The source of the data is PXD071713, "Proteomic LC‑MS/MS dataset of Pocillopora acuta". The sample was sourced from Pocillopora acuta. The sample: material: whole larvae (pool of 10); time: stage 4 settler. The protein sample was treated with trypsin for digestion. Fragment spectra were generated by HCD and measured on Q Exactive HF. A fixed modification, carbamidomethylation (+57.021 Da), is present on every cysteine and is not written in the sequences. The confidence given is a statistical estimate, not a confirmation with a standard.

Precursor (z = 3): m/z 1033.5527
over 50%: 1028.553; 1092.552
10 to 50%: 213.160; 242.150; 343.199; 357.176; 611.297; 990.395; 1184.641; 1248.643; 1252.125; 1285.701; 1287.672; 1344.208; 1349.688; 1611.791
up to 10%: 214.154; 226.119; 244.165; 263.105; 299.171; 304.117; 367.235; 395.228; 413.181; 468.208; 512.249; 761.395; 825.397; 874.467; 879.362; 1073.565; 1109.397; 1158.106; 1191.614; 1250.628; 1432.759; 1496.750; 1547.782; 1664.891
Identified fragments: 244.165 y2 +PK, 1664.891 y15, 1158.106 y21^2, 1252.125 y23^2 +ST, 1287.672 y24^2 +A, 1344.208 y25^2 +I, 242.150 b2 +QL, 299.171 b3 +G, 395.228 b4-NH3, 214.154 a2
Peptide: QLGIIASTPTSEHVFELADFATVLKDAPK [very likely, 90%]
Chemical formula: C141H224N34O44 | Precursor error: +0.9 ppm | Order taken from the database: Q1-L2, S7-T8, P9-V14, F15-A27, P28-K29
Likely also present: VILQDFTGVPAVVDFAAM[+15.9949]R [z=2] - 213.160 b2, 611.297 y5, 825.397 y7, 874.467 b8, 1092.552 y10, 1191.614 y11, 1248.643 y12, 1349.688 y13, 1496.750 y14, 1611.791 y15